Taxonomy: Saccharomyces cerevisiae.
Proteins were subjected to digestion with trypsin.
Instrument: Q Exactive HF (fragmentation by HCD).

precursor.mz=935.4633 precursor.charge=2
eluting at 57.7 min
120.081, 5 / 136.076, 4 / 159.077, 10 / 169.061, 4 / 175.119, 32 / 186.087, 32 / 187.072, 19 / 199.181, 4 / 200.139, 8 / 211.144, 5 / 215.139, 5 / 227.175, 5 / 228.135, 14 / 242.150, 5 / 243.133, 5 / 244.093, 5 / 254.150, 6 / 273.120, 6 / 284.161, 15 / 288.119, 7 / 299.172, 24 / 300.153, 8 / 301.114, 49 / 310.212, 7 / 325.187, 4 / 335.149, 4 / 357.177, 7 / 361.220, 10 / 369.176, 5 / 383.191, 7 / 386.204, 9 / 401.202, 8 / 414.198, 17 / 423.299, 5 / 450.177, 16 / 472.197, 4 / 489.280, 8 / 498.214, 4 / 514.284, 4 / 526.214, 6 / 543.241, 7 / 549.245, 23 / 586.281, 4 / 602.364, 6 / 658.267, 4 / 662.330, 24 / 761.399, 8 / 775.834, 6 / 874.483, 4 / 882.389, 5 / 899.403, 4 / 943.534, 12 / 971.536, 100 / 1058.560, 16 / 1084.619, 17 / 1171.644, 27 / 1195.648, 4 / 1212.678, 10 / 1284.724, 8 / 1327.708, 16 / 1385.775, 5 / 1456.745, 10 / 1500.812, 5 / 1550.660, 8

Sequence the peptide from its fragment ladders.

Precursor (2+) at m/z 935.4633: neutral mass 1868.912 Da.

y ions, from the C-terminus, starting at water plus a proton (19.018):
y1 175.119: +156.101 = R
y3 450.177: +275.058 = possibly C(+57.02) + D
y4 549.245: +99.068 = V
y5 662.330: +113.085 = L/I
y6 761.399: +99.069 = V
y7 874.483: +113.084 = L/I
y8 971.536: +97.053 = P
y9 1084.619: +113.083 = L/I
y10 1212.678: +128.059 = Q
y11 1327.708: +115.030 = D
y12 1456.745: +129.037 = E
MH+ exceeds the last y ion by 413.17, corresponding to a gap that this step does not resolve

With a proton (1.007) as the starting point, the b ladder from the N-terminus reads:
b(n) 187.072: +186.065 = possibly W, or A + D, or E + G
b(n) 301.114: +114.042 = N
b(n) 414.198: +113.084 = L/I
b(n) 543.241: +129.043 = E
b(n) 658.267: +115.026 = D
b(n) 899.403: +241.136 = possibly L/I + Q

What the steps support is [186.065 Da]NLEDQLPLVLV[275.058 Da]R; they leave the rest open. I and L are not distinguished.

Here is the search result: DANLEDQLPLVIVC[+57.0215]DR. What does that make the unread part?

The gap of 186.065 is DA, calculated 186.064.
The gap of 275.058 is C[+57.0215]D, calculated 275.058.
Its calculated mass is 1868.930 Da, and the precursor gives 1868.912.

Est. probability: 0.90
Identified fragments: 159.077 is a2, 169.061 is b2-H2O, 175.119 is y1, 186.087 is int. AN, 187.072 is b2, 200.139 is int. NL-CO, 211.144 is int. LP, 215.139 is int. LE-CO, 228.135 is int. NL, 242.150 is int. QL, 243.133 is int. LE, 244.093 is int. DQ, 273.120 is a3, 299.172 is int. ANL, 301.114 is b3, 310.212 is int. PLV, 357.177 is int. NLE, 386.204 is a4, 414.198 is b4, 423.299 is int. LPLV, 450.177 is y3, 526.214 is b5-NH3, 543.241 is b5, 549.245 is y4, 658.267 is b6, 662.330 is y5, 761.399 is y6, 874.483 is y7, 882.389 is b8-NH3, 899.403 is b8, 971.536 is y8, 1084.619 is y9, 1195.648 is y10-NH3, 1212.678 is y10, 1327.708 is y11, 1456.745 is y12